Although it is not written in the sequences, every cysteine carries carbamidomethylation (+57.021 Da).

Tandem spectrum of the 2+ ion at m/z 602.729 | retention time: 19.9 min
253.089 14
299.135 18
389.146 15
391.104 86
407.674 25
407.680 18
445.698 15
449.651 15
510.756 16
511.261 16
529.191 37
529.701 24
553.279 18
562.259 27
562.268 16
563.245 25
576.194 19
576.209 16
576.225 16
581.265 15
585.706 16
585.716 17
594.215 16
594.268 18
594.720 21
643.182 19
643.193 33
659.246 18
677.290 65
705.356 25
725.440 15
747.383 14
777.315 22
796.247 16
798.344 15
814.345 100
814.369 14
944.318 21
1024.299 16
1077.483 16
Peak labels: [(391.104, "b2"), (407.680, "y6++"), (529.191, "y7++"), (562.259, "y4"), (594.215, "precursor-NH3++"), (594.720, "precursor-NH3++ M+1"), (643.193, "b4"), (677.290, "y5"), (814.345, "y6")]
Hits:
  FY[+79.9663]HDWNDK 99%
Mods: phosphorylation on Y2
Elemental formula: C53H66N13O18P
Calculated mass: 1203.4386 Da
Bond coverage: 4 of 7
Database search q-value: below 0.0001
Protein: Obg-like ATPase 1 (OLA1, Q9NTK5)
Protein positions: 202-209
Species: Homo sapiens

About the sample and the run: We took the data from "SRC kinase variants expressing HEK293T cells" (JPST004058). Biological source: Homo sapiens. The sample: strain: HEK293T; material: cell lysate; extract: TiO2 phosphopeptide enrichment. Proteolysis was carried out with trypsin.